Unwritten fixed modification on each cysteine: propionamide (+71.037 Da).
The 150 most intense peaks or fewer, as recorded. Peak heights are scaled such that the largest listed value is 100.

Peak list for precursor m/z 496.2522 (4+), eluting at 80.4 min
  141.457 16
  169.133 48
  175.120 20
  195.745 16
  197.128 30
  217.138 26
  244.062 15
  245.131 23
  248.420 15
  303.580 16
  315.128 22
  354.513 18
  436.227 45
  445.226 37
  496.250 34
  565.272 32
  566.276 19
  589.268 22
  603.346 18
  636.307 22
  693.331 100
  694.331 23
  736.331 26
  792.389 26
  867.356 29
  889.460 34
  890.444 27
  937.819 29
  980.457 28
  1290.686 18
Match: LAM(+15.99)QEFMILPVGAENFR
Probability correct: 0.95
Competing matches: nothing close
Formula: C89H140N22O25S2
Monoisotopic mass: 1980.9801 Da
Backbone bonds with an ion: 11 of 16
Protein's organism: Bos taurus
Precursor neutral mass: 1980.980 Da
Stretches of unproven order: L1-E5, N15-F16
Assigned peaks:
169.133 int(PV-CO)
175.120 y1
197.128 int(PV)
217.138 int(MI-CO)
245.131 int(MI)
315.128 int(AEN)
436.227 y3
445.226 y8(2+)
496.250 parent(4+)
565.272 y4
566.276 y4 M+1
589.268 b5
636.307 y5
693.331 y6
694.331 y6 M+1
736.331 b6
792.389 y7
867.356 b7
889.460 y8
890.444 y15-H2O(2+)
980.457 b8

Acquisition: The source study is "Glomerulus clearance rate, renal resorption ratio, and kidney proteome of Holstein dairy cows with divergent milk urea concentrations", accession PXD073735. The material is from Bos taurus. Proteolytic enzyme: trypsin. Instrument for these spectra: Q Exactive HF.